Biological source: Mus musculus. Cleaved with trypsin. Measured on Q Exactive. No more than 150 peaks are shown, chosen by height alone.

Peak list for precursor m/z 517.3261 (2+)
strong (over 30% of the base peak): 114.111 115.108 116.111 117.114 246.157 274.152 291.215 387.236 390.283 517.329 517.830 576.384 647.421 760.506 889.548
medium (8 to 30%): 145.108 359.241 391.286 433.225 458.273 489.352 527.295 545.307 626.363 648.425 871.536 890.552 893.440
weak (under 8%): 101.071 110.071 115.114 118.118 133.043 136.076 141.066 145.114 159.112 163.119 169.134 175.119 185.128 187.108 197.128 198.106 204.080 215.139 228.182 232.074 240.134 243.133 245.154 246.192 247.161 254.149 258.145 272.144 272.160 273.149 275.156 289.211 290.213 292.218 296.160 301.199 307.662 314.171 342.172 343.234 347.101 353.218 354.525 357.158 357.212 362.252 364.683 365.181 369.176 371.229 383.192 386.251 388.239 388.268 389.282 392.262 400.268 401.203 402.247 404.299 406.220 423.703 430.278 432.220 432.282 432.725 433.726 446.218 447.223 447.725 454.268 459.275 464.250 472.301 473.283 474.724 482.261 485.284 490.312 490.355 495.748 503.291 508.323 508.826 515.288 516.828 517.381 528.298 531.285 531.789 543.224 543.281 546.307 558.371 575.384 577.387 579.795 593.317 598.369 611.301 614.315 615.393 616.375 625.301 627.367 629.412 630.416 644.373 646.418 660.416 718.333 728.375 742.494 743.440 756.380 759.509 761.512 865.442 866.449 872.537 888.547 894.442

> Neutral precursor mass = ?
1032.638 Da = 2 × (m/z − 1.00728).

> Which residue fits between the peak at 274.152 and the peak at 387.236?
The two peaks differ by 113.084; this matches leucine or isoleucine (L/I), residue mass 113.084.

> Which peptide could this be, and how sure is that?
(+144.10)-EIASVVK(+144.10)
ID confidence: secure

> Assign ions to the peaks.
114.111 (reporter) | 115.108 (reporter) | 115.114 (reporter) | 116.111 (reporter) | 117.114 (reporter) | 118.118 (reporter 13C) | 145.108 (tag ion) | 159.112 (internal SV-CO) | 185.128 (internal IA) | 187.108 (internal SV) | 240.134 (internal ASV-H2O) | 246.157 (a(1)) | 247.161 (a(1) 13C) | 254.149 (internal IAS-H2O) | 258.145 (internal ASV) | 272.160 (internal IAS) | 274.152 (b(1)) | 275.156 (b(1) 13C) | 291.215 (y(1)) | 292.218 (y(1) 13C) | 357.212 (internal ASVV) | 359.241 (a(2)) | 371.229 (internal IASV) | 387.236 (b(2)) | 388.239 (b(2) 13C) | 390.283 (y(2)) | 391.286 (y(2) 13C) | 430.278 (a(3)) | 458.273 (b(3)) | 459.275 (b(3) 13C) | 489.352 (y(3)) | 490.355 (y(3) 13C) | 508.323 (p-H2O++) | 508.826 (p-H2O++ 13C) | 517.329 (p++) | 517.830 (p++ 13C) | 527.295 (b(4)-H2O) | 528.298 (b(4)-H2O 13C) | 545.307 (b(4)) | 546.307 (b(4) 13C) | 558.371 (y(4)-H2O) | 576.384 (y(4)) | 577.387 (y(4) 13C) | 616.375 (a(5)) | 626.363 (b(5)-H2O) | 627.367 (b(5)-H2O 13C) | 629.412 (y(5)-H2O) | 630.416 (y(5)-H2O 13C) | 644.373 (b(5)) | 647.421 (y(5)) | 648.425 (y(5) 13C) | 742.494 (y(6)-H2O) | 743.440 (b(6)) | 760.506 (y(6)) | 761.512 (y(6) 13C)

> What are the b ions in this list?
b1, b2, b3, b4, b5 and b6.

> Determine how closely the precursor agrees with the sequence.
From the calculated m/z, 517.3284, an error of -4.5 ppm follows.

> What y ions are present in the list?
y1, y2, y3, y4, y5 and y6.